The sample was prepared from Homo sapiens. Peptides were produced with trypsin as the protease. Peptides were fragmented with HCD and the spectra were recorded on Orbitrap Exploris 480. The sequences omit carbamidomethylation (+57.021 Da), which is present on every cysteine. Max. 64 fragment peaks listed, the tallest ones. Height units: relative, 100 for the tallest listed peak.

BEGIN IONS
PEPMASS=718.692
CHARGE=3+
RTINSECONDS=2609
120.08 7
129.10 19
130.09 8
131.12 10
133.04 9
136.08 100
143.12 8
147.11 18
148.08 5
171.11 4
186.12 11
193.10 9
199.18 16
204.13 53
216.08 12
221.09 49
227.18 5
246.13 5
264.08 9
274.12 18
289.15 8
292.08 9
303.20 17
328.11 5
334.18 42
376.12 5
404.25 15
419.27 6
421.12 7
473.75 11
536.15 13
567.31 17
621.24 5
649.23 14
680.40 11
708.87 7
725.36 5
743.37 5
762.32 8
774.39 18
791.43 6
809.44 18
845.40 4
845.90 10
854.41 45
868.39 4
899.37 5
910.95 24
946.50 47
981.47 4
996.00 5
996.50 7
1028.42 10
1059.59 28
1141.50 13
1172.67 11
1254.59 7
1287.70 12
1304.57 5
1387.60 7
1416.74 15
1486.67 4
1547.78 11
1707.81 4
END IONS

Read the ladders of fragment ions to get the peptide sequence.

With m/z 718.692 and charge 3+, the precursor has a neutral mass of 2153.054 Da.

y ladder from the C-terminus, baseline water + proton = 19.018:
y1 147.11: +128.09 = K
y2 204.13: +57.02 = G
y3 303.20: +99.07 = V
y4 404.25: +101.05 = T
y5 567.31: +163.06 = Y
y6 680.40: +113.09 = L/I
y7 809.44: +129.04 = E
y8 946.50: +137.06 = H
y9 1059.59: +113.09 = L/I
y10 1172.67: +113.08 = L/I
y11 1287.70: +115.03 = D
y12 1416.74: +129.04 = E
y13 1547.78: +131.04 = M
y14 1707.81: +160.03 = C(+57.02)
Delta mass, final y ion to intact peptide (MH+): 446.25 = residues not identified by this step

The b ions, taken from the N-terminus, build up from a proton (1.007):
b2 221.09: +220.08 = a gap that fits G + Y (order open)
b3 334.18: +113.09 = L/I

b 334.18 plus y 1707.81 differs from the neutral mass plus two protons by 113.08 = L/I

Partial sequence: <gap 220.08>LLCMEDLLHELYTVGK. Mass does not tell L from I, so L stands for either.

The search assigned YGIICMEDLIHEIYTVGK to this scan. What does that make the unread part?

220.08 Da is YG, whose residues add up to 220.085.
Peptide mass: 2153.054 Da (calculated).

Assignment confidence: firm, 99%
Fragment matches: 147.11 (y1), 204.13 (y2), 303.20 (y3), 404.25 (y4), 567.31 (y5), 680.40 (y6), 809.44 (y7), 946.50 (y8), 473.75 (y8 2+), 1059.59 (y9), 1172.67 (y10), 1287.70 (y11), 1416.74 (y12), 708.87 (y12 2+), 1547.78 (y13), 774.39 (y13 2+), 1707.81 (y14), 854.41 (y14 2+), 910.95 (y15 2+), 996.00 (y17 2+), 221.09 (b2), 334.18 (b3), 129.10 (y1-H2O), 130.09 (y1-NH3), 186.12 (y2-H2O), 791.43 (y7-H2O), 845.40 (y14-H2O 2+), 845.90 (y14-NH3 2+), 193.10 (a2), 143.12 (internal-GI-CO), 171.11 (internal-GI), 199.18 (internal-II-CO), 227.18 (internal-II), 246.13 (internal-IC-CO), 264.08 (internal-CM-CO), 274.12 (internal-IC), 292.08 (internal-CM), 376.12 (internal-MED), 421.12 (internal-CME), 536.15 (internal-CMED), 133.04 (immonium C(cam)), 136.08 (immonium Y), 996.50 (y17 2+ 13C)